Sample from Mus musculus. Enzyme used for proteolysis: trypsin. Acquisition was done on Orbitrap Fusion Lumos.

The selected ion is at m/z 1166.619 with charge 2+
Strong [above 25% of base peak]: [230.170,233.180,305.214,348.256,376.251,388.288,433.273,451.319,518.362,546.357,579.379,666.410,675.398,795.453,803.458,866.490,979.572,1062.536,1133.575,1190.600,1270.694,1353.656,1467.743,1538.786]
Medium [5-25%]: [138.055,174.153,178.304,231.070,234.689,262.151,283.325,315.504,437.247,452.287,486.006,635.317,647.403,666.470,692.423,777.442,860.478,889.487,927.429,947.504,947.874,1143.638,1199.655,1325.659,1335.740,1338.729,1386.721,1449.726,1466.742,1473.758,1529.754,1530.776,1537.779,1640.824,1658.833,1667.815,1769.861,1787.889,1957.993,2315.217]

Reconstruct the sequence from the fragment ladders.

Precursor record: m/z 1166.619 | charge 2+ | neutral mass 2331.223 Da.

y series, read from the C-terminus, beginning at water plus a proton (19.018):
y1 451.319: +432.301 = K(+304.21)
y2 579.379: +128.060 = Q
y3 666.410: +87.031 = S
y4 795.453: +129.043 = E
y5 866.490: +71.037 = A
y6 979.572: +113.082 = L/I
y8 1199.655: +220.083 = maybe G + Y; order not shown
y9 1270.694: +71.039 = A
From the last y ion to the whole peptide (MH+): 1061.54 = a gap that this step does not resolve

b ladder from the N-terminus, baseline proton = 1.007:
b1 376.251: +375.244 = A with the terminal +304.21
b2 433.273: +57.022 = G
b3 546.357: +113.084 = L/I
b4 675.398: +129.041 = E
b5 803.458: +128.060 = Q
b6 860.478: +57.020 = G
b7 947.504: +87.026 = S
b8 1062.536: +115.032 = D
b9 1133.575: +71.039 = A
b10 1190.600: +57.025 = G
b11 1353.656: +163.056 = Y
b12 1466.742: +113.086 = L/I
b13 1537.779: +71.037 = A

The spectrum is assigned to [TMTpro]-AGLEQGSDAGYLAESQK[TMTpro], calculated mass 2331.220 Da. Caveat: nothing in these steps tells L from I.

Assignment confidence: secure, 99%
Interpreted peaks: y1 451.319; y3 666.410; b1 376.251; b4 675.398; b8 1062.536; intact tag 305.214; y5 866.490; b2 433.273; b3 546.357; b5 803.458; y2 579.379; y4 795.453; a3 518.362; y6 979.572; b9 1133.575; a1 348.256; b10 1190.600; y9 1270.694; b11 1353.656; y8 1199.655; b6 860.478; a4 647.403; b12 1466.742; a11 1325.659; y4-H2O 777.442; b12-NH3 1449.726; b13 1537.779; y14-NH3 1769.861; b7 947.504